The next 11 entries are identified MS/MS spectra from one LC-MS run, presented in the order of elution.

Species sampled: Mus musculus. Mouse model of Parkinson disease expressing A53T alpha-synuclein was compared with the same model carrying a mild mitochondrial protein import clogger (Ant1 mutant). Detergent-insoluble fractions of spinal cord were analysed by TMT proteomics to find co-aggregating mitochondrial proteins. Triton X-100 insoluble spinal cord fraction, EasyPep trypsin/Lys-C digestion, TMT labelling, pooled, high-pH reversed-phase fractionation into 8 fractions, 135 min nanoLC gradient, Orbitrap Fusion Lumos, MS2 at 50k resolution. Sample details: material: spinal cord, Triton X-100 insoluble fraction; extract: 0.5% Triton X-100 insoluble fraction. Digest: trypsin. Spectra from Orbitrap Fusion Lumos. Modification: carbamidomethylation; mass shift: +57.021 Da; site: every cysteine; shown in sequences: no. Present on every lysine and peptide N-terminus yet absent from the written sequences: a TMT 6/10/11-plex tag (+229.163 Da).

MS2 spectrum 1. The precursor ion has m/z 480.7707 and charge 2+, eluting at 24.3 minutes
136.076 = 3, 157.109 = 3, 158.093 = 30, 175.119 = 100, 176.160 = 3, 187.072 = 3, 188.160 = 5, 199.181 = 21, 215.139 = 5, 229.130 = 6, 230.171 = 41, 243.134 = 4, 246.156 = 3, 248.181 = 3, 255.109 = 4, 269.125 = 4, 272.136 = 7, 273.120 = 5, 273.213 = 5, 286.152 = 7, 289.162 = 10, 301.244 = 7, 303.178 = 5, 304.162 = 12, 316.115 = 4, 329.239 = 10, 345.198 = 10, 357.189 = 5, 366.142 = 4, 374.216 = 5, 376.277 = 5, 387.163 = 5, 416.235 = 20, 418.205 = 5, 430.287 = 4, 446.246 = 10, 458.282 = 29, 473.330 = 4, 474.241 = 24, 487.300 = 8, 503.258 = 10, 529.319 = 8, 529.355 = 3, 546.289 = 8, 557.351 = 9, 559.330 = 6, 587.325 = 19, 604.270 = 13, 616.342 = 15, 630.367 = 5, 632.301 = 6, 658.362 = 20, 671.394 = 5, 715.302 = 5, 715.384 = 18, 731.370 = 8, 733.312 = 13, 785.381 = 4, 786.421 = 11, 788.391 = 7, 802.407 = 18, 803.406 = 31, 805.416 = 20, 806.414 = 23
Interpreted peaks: 175.12 is y1 | 230.17 is intact tag | 158.09 is y1-17 | 474.24 is b2 | 658.36 is b4 | 587.33 is b3 | 715.38 is b5 | 616.34 is y6 | 786.42 is b6 | 446.25 is a2 | 345.20 is b1 | 487.30 is y5 | 286.15 is y3-17 | 559.33 is a3 | 229.13 is y2-17 | 357.19 is y4-17 | 303.18 is y3 | 374.22 is y4 | 630.37 is a4 | 215.14 is internal EI-28 | 243.13 is internal EI | 157.11 is y1-18 | 246.16 is y2
Best hit: DEIAGAR 99%
Monoisotopic mass: 959.5239 Da; Protein: Catenin alpha-3 (Ctnna3, Q65CL1); Residues the ladder does not order: none

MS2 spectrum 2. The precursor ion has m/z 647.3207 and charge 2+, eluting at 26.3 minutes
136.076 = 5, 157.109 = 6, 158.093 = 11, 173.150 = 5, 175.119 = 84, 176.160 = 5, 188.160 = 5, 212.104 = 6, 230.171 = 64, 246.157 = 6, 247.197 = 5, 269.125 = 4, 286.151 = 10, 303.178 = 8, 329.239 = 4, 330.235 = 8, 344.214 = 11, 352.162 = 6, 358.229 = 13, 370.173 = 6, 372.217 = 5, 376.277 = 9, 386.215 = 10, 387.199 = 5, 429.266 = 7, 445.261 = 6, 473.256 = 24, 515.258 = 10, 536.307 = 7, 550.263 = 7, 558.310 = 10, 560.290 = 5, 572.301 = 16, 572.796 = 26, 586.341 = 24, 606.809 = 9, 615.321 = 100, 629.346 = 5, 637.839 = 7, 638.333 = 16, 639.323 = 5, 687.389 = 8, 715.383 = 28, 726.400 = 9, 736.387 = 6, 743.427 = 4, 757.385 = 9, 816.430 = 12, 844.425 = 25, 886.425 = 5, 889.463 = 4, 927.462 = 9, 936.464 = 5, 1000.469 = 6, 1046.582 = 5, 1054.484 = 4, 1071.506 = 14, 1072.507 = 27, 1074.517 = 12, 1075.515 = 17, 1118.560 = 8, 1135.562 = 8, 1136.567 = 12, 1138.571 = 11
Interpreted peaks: 615.32 is p-64^2+ | 175.12 is y1 | 230.17 is intact tag | 715.38 is b4 | 844.43 is b5 | 473.26 is b2 | 586.34 is b3 | 816.43 is a5 | 158.09 is y1-17 | 344.21 is b1 | 386.22 is y3-64 | 515.26 is y4-64 | 286.15 is y2-17 | 757.39 is y6-64 | 927.46 is b6-64 | 303.18 is y2 | 687.39 is a4 | 445.26 is a2 | 157.11 is y1-18 | 886.43 is y7-64
Best hit: NELEEM[+15.9949]QR 99%
Monoisotopic mass: 1292.6234 Da; Protein: Synaptosomal-associated protein 25 (Snap25, P60879); Residues the ladder does not order: none
Likely co-fragmented peptide: QAEAECK, 2+, precursor 647.35. Ions: 376.28 is y1 | 429.27 is b2 | 536.31 is y2 | 558.31 is b3 | 629.35 is b4 | 736.39 is y4 | 936.46 is y6

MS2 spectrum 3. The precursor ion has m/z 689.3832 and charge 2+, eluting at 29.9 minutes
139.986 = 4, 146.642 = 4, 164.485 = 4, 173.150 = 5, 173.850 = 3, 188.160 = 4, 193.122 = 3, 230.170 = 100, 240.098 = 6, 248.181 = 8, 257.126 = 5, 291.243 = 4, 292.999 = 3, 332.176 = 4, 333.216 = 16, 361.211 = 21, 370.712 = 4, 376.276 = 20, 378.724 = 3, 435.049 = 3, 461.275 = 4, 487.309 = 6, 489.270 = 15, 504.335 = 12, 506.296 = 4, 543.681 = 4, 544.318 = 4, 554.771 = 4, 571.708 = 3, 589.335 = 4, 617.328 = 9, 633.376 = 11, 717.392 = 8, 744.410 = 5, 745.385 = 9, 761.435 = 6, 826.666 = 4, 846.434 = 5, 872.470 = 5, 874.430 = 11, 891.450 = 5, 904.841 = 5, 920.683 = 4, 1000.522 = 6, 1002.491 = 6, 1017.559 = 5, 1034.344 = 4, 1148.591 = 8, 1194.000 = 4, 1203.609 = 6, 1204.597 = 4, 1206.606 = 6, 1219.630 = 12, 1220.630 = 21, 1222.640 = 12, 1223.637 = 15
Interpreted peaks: 230.17 is intact tag | 361.21 is b1 | 376.28 is y1 | 333.22 is a1 | 489.27 is b2 | 504.34 is y2 | 633.38 is y3 | 874.43 is b5 | 617.33 is b3 | 745.39 is b4 | 717.39 is a4 | 761.44 is y4 | 1002.49 is b6 | 487.31 is y2-17 | 1000.52 is y6-17 | 744.41 is y4-17 | 872.47 is y5-17 | 1017.56 is y6 | 846.43 is a5 | 589.34 is a3 | 461.28 is a2
Best hit: MQQQEQK 99%
Monoisotopic mass: 1376.7488 Da; Protein: Centrosomal protein of 170 kDa (Cep170, Q6A065); Residues the ladder does not order: none

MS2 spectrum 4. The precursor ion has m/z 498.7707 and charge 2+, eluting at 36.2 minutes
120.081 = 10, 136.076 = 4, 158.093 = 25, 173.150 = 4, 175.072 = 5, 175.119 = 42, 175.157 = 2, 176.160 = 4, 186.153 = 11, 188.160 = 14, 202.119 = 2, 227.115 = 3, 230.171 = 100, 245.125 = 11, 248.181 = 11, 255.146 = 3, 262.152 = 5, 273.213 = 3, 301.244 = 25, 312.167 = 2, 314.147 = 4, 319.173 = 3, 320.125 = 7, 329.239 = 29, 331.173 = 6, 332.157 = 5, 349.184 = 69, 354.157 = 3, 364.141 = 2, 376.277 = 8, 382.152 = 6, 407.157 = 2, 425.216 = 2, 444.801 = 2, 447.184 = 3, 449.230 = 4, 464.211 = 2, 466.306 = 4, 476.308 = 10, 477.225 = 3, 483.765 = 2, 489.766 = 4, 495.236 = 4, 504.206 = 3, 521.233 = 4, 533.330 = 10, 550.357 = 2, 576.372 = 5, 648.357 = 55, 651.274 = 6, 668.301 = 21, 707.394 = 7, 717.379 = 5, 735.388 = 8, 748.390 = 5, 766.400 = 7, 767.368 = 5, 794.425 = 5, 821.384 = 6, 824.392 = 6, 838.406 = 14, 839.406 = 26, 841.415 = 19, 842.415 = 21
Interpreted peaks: 230.17 is intact tag | 349.18 is y3 | 648.36 is b4 | 175.12 is y1 | 329.24 is b1 | 158.09 is y1-17 | 301.24 is a1 | 668.30 is y6 | 245.13 is y2-17 | 476.31 is b2 | 533.33 is b3 | 120.08 is imm(F) | 735.39 is b5 | 707.39 is a5 | 320.13 is internal FGD | 331.17 is y3-18 | 651.27 is y6-17 | 262.15 is y2 | 717.38 is b5-18 | 332.16 is y3-17 | 175.07 is internal SS | 521.23 is y5 | 489.77 is p-18^2+ | 447.18 is y4-17 | 504.21 is y5-17 | 464.21 is y4 | 407.16 is internal FGDS
Best hit: VFGDSSR 99%
Monoisotopic mass: 995.5239 Da; Residues the ladder does not order: none

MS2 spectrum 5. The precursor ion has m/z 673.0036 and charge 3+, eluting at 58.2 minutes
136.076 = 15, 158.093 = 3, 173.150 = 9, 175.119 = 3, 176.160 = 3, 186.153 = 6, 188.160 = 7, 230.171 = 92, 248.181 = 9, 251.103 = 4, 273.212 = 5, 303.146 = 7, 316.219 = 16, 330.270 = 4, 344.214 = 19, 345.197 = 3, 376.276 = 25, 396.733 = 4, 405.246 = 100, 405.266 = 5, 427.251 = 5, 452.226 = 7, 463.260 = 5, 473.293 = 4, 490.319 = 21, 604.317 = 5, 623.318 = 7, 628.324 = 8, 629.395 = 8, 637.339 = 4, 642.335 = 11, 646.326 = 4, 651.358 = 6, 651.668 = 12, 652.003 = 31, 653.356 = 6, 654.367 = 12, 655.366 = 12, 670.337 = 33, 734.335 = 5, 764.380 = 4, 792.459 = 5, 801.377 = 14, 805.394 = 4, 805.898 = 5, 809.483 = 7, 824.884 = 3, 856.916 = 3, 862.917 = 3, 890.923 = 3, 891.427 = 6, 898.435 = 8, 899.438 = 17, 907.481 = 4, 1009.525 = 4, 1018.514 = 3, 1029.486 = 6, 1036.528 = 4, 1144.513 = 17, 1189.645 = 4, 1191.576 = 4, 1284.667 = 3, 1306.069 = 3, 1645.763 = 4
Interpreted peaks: 405.25 is y4^2+ | 230.17 is intact tag | 670.34 is b4-64 | 376.28 is y1 | 490.32 is y2 | 344.21 is b1 | 1144.51 is b8-64 | 316.22 is a1 | 136.08 is imm(Y) | 801.38 is b5-64 | 651.67 is p-64^3+ | 642.34 is y8^2+ | 629.40 is y3-17 | 809.48 is y4 | 1029.49 is b7-64 | 427.25 is b2-64 | 734.34 is b4 | 792.46 is y4-17 | 1036.53 is y6-17 | 473.29 is y2-17 | 907.48 is y5-17 | 396.73 is y4-17^2+
Best hit: NM[+15.9949]QDMVEDYRNK 90%
Monoisotopic mass: 2015.9810 Da; Protein: Keratin, type II cytoskeletal 1 (KRT1, P04264); Residues the ladder does not order: M2-D4, M5-D8, Y9-R10

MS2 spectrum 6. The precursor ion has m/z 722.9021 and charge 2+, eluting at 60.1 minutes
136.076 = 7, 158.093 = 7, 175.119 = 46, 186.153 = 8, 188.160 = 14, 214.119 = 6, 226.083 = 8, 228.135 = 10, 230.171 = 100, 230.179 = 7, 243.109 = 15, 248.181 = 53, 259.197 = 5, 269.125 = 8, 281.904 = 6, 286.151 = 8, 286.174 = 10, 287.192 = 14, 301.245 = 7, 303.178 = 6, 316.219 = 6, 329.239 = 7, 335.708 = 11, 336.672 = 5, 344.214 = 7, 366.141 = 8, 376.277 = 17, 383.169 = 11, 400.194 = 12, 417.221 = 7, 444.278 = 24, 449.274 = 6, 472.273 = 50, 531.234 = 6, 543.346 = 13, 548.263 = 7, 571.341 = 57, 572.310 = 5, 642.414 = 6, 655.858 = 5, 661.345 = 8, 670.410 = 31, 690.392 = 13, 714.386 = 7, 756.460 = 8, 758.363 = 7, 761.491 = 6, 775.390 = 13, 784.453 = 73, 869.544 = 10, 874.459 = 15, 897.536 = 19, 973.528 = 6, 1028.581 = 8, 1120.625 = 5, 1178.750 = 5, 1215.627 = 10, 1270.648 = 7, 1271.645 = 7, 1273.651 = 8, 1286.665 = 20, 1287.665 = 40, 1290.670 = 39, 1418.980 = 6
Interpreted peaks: 230.17 is intact tag | 784.45 is b6 | 571.34 is b4 | 472.27 is b3 | 175.12 is y1 | 670.41 is b5 | 444.28 is a3 | 897.54 is b7 | 243.11 is internal NQ | 874.46 is y7 | 287.19 is b1 | 543.35 is a4 | 775.39 is y6 | 400.19 is y3-17 | 228.14 is internal QV | 869.54 is a7 | 661.35 is y5 | 1028.58 is b8 | 286.15 is y2-17 | 756.46 is a6 | 158.09 is y1-17 | 417.22 is y3 | 758.36 is y6-17 | 714.39 is p-17^2+ | 344.21 is b2 | 548.26 is y4 | 214.12 is internal VN | 531.23 is y4-17 | 973.53 is y8 | 642.41 is a5 | 303.18 is y2 | 316.22 is a2 | 259.20 is a1
Best hit: GGQVVNLMNQR 99%
Monoisotopic mass: 1443.7819 Da; Protein: AP2-associated protein kinase 1 (Aak1, Q3UHJ0); Residues the ladder does not order: none

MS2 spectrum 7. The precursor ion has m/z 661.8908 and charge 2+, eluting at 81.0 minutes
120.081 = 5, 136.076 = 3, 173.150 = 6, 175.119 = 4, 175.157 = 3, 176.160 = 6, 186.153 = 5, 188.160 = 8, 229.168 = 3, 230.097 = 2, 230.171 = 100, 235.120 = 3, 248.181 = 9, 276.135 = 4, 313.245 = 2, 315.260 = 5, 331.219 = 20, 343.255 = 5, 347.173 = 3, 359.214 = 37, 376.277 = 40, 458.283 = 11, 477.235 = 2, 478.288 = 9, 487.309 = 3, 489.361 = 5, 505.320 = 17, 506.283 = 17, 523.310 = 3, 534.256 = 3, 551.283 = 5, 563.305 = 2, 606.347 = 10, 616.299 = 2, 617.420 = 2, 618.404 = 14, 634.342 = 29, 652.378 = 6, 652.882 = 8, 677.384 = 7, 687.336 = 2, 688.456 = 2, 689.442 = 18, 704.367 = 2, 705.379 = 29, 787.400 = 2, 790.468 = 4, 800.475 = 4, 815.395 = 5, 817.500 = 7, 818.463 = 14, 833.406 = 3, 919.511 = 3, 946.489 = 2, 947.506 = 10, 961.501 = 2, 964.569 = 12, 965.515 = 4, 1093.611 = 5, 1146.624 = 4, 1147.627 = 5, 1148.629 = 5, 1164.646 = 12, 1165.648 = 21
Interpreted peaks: 230.17 is intact tag | 376.28 is y1 | 359.21 is b1 | 705.38 is b4 | 634.34 is b3 | 331.22 is a1 | 689.44 is y4 | 505.32 is y2 | 506.28 is b2 | 618.40 is y3 | 818.46 is b5 | 964.57 is y6 | 947.51 is b6 | 606.35 is a3 | 478.29 is a2 | 652.88 is p-18^2+ | 817.50 is y5 | 677.38 is a4 | 120.08 is imm(F) | 276.14 is internal FQ | 800.48 is y5-17 | 790.47 is a5 | 347.17 is internal FQA | 487.31 is y2-18 | 919.51 is a6
Best hit: EFQALEK 99%
Monoisotopic mass: 1321.7647 Da; Protein: Nucleosome assembly protein 1-like 5 (Nap1l5, Q9JJF0); Residues the ladder does not order: none

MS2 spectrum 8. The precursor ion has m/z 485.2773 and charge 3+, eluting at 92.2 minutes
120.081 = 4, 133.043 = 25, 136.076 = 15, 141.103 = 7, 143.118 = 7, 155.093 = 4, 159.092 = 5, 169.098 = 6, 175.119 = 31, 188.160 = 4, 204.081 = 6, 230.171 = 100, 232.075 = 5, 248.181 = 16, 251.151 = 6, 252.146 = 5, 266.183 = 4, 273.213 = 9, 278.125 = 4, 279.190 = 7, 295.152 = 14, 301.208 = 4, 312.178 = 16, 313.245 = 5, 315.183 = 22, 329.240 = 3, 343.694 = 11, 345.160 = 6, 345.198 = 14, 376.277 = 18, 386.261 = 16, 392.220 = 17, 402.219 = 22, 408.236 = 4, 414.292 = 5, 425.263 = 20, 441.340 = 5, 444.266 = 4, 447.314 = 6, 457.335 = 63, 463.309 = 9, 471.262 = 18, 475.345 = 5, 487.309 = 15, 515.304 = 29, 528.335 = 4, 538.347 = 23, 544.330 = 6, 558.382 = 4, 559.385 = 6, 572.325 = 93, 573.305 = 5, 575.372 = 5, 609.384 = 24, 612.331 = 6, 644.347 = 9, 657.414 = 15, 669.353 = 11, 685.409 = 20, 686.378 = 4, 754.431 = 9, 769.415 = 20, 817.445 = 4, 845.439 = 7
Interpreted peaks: 230.17 is intact tag | 572.33 is b4 | 175.12 is y1 | 515.30 is b3 | 133.04 is imm(C(cam)) | 609.38 is y5 | 538.35 is y4 | 402.22 is b2 | 685.41 is b5 | 769.42 is y6 | 425.26 is y3 | 312.18 is y2 | 657.41 is a5 | 487.31 is a3 | 295.15 is y2-17 | 345.20 is b1 | 845.44 is b6 | 345.16 is internal LCA | 544.33 is a4 | 408.24 is y3-17 | 817.45 is a6
Best hit: DGLGLCALIHR 99%
Monoisotopic mass: 1452.8074 Da; Protein: Alpha-actinin-2 (Actn2, Q9JI91); Residues the ladder does not order: none

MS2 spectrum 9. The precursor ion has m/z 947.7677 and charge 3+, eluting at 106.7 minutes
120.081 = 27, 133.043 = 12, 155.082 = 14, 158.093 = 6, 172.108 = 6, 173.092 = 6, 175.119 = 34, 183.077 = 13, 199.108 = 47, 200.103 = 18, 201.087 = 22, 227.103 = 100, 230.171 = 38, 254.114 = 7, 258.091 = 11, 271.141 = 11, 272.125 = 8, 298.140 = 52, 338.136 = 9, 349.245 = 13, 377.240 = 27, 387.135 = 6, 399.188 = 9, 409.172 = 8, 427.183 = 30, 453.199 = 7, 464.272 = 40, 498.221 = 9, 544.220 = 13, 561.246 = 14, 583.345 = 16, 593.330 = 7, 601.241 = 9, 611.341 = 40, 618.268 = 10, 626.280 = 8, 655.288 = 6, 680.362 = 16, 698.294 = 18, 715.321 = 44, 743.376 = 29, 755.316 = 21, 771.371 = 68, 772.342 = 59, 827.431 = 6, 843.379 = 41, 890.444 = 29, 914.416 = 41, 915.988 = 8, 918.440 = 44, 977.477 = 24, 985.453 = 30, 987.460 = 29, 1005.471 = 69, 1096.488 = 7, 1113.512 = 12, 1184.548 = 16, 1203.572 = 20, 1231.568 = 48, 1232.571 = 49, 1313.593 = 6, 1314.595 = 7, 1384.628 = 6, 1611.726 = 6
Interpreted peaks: 227.10 is internal PE | 1005.47 is b6 | 771.37 is b4 | 772.34 is y7 | 298.14 is internal PEA | 1232.57 is b8 isotope | 1231.57 is b8 | 199.11 is internal PE-28 | 918.44 is b5 | 715.32 is y6 | 914.42 is y9 | 843.38 is y8 | 611.34 is b3 | 464.27 is b2 | 230.17 is intact tag | 175.12 is y1 | 427.18 is internal EPEA | 985.45 is y10 | 987.46 is b6-18 | 890.44 is a5 | 743.38 is a4 | 120.08 is imm(F) | 377.24 is b1 | 977.48 is a6 | 201.09 is internal EA | 755.32 is y7-17 | 1203.57 is a8 | 200.10 is internal AQ | 698.29 is y6-17 | 583.35 is a3 | 1184.55 is y12 | 155.08 is internal GP | 561.25 is y4 | 544.22 is y4-17 | 183.08 is internal EA-18 | 349.25 is a1 | 133.04 is imm(C(cam)) | 1113.51 is y11 | 271.14 is internal AQA | 258.09 is internal PC | 618.27 is y5 | 498.22 is internal PEAEA | 601.24 is y5-17 | 272.13 is y4-18^2+ | 626.28 is internal PEAEAQ | 593.33 is b3-18 | 453.20 is internal PEPE | 1314.60 is y13 isotope | 1096.49 is y11-17 | 173.09 is internal EA-28 | 1313.59 is y13 | 158.09 is y1-17 | 387.14 is internal PCE | 1384.63 is y14 | 172.11 is internal AQ-28
Best hit: FSFCFSPEPEAEAQAAAGPGPCER 99%
Monoisotopic mass: 2840.2737 Da; Protein: Sequestosome-1 (Sqstm1, Q64337); Residues the ladder does not order: P7-E8, P9-E10, P21-E23

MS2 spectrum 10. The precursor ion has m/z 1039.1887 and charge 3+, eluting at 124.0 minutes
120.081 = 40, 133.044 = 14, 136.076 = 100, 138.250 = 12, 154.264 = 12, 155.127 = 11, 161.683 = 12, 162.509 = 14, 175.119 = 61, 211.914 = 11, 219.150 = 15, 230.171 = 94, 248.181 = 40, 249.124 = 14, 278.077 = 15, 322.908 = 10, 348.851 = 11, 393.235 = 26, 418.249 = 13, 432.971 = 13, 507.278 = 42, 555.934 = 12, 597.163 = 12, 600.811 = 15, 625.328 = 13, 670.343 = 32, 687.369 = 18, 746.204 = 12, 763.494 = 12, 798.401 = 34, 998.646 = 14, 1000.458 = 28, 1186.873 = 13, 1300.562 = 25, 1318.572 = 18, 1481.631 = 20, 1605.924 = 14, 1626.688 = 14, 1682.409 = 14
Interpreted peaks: 136.08 is imm(Y) | 230.17 is intact tag | 175.12 is y1 | 507.28 is b2 | 120.08 is imm(F) | 798.40 is b4 | 670.34 is b3 | 1000.46 is b6 | 393.24 is b1 | 1300.56 is b10-18 | 1481.63 is b11 | 1318.57 is b10 | 133.04 is imm(C(cam)) | 998.65 is y9
Best hit: YNYQSDSSGSYVFECTVATVLALRR 90%
Monoisotopic mass: 3114.5283 Da; Protein: Alanine--tRNA ligase, cytoplasmic (Aars1, Q8BGQ7); Residues the ladder does not order: S5-D6, S7-S10, V12-T16, V17-R24

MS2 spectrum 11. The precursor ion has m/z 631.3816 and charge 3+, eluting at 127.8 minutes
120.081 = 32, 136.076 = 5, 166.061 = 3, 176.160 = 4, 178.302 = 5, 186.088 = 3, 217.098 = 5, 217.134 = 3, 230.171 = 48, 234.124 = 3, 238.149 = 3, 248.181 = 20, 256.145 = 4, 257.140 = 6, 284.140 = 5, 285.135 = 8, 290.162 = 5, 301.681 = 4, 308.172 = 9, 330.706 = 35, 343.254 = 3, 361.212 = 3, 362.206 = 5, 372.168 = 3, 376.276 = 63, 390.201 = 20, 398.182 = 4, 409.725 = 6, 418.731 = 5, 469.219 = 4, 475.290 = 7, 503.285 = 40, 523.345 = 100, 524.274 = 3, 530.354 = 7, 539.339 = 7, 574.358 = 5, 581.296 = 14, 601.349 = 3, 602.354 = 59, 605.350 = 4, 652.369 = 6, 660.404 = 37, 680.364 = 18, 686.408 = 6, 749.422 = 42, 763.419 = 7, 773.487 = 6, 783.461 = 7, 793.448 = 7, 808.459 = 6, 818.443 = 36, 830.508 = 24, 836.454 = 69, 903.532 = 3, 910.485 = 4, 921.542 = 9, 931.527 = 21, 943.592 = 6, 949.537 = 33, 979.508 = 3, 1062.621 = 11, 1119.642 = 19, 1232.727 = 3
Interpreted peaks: 523.35 is y2 | 836.45 is b5 | 376.28 is y1 | 602.35 is b3 | 230.17 is intact tag | 749.42 is b4 | 503.29 is b2 | 660.40 is y3 | 818.44 is b5-18 | 330.71 is y3^2+ | 949.54 is b6 | 120.08 is imm(F) | 830.51 is y5 | 931.53 is b6-18 | 390.20 is b1 | 1119.64 is b8 | 1062.62 is b7 | 308.17 is internal GLH | 921.54 is a6 | 285.14 is internal HF | 475.29 is a2 | 808.46 is a5 | 943.59 is y6 | 257.14 is internal HF-28 | 773.49 is y4 | 362.21 is a1 | 574.36 is a3 | 1232.73 is b9
Best hit: CLVFSLIGLHFK 99%
Monoisotopic mass: 1891.1159 Da; Residues the ladder does not order: none